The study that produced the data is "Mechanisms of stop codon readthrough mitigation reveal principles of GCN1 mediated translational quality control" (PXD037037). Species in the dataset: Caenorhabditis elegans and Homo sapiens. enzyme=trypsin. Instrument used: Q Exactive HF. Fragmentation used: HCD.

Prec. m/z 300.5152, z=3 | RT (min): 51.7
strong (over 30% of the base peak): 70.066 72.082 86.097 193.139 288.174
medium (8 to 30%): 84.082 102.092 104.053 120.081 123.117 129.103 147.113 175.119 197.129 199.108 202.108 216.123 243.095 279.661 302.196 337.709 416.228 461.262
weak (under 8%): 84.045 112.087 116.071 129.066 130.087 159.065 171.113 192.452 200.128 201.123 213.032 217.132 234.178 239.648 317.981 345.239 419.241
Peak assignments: y(4)++ 288.17; imm L/I 86.10; imm V 72.08; imm P 70.07; y(1) 175.12; y(4)-NH3++ 279.66; y(5)++ 337.71; imm M 104.05; imm Q-NH3 84.05; imm R-NH3 112.09; y(3) 419.24; y(4)+++ 192.45
Rank 1: QPVRMLR - likely, 65%; else something else - long shot, 35%